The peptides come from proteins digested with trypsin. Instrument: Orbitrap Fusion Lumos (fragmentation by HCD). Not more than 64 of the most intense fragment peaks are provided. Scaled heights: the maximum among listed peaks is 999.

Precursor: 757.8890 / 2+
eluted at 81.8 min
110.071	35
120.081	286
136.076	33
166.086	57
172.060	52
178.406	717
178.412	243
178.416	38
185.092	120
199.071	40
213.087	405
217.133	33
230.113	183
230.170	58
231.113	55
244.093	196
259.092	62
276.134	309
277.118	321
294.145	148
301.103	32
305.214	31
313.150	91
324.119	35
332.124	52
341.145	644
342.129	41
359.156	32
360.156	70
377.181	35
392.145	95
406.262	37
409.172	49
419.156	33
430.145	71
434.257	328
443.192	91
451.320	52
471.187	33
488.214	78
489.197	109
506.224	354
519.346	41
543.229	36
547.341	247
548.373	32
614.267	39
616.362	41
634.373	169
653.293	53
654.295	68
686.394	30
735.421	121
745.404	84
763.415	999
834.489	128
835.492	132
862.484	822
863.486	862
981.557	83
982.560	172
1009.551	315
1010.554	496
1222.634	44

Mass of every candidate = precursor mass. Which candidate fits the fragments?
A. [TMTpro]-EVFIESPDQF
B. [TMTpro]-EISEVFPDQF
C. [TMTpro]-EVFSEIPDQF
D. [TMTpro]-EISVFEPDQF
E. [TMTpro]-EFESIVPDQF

B fits best.

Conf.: 0.99
Peak identities: imm F 120.081, y1 166.086, internal PD-CO 185.092, internal PD 213.087, internal DQ 244.093, y2-H2O 276.134, y2-NH3 277.118, y2 294.145, whole tag 305.214, internal PDQ 341.145, internal FPD 360.156, y3-NH3 392.145, a1 406.262, y3 409.172, b1 434.257, y4-H2O 488.214, y4-NH3 489.197, y4 506.224, a2 519.346, b2 547.341, b3-H2O 616.362, b3 634.373, y5 653.293, a4 735.421, b4-H2O 745.404, b4 763.415, a5 834.489, a5 isotope 835.492, b5 862.484, b5 isotope 863.486, a6 981.557, b6 1009.551